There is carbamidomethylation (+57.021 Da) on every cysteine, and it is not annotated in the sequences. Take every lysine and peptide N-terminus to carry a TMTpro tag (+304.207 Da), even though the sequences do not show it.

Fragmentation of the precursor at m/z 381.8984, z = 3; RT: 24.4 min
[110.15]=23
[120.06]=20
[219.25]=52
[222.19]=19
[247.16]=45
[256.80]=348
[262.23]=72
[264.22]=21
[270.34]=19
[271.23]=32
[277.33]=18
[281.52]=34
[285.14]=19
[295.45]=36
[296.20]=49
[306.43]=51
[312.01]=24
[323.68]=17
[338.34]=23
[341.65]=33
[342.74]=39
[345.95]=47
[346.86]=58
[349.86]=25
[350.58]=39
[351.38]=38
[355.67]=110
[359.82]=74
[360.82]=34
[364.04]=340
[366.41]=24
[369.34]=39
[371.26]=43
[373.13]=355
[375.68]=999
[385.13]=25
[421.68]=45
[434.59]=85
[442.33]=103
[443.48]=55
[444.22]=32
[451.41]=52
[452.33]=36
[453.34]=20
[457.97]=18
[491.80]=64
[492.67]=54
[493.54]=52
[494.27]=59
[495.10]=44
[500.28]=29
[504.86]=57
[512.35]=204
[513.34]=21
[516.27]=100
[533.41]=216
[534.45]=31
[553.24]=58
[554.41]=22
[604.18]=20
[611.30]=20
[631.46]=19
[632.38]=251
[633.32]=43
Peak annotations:
y(2) +SR	262.23
y(4) +HL	512.35
y(4)(2+)	256.80
y(6)(2+) +VV	355.67
b(1) +E	434.59
b(2) +V	533.41
b(3) +V	632.38
imm H	110.15
y(4) isotope	513.34
b(2) isotope	534.45
b(3) isotope	633.32
Call: EVVHLSR
Posterior probability: 95%
Other contenders: none close
Elemental formula: C44[13C]7H87N13[15N]2O14
Theoretical neutral mass: 1142.6732 Da
Precursor error: +0.1 ppm
Explained intensity: 28%
Protein: Threonine synthase-like 2 (THNSL2, Q86YJ6)
Protein positions: 88-94
Organism: Homo sapiens
Precursor neutral mass: 1142.673 Da
Order not shown by the fragments: H4-L5, S6-R7

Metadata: The biological source of the sample is Homo sapiens. Experimental condition: material: cultured cells; health: pancreatic ductal adenocarcinoma (KRAS mutant); extract: total peptides (global proteome); multiplexed conditions: SCH772984 1 uM vs vehicle (DMSO), 1 h and 24 h; fraction: 16. Proteins were cut into peptides with trypsin. The spectra come from Orbitrap Fusion Lumos, and fragmentation was by CID. The fragment scans are low resolution (about ±0.5 m/z).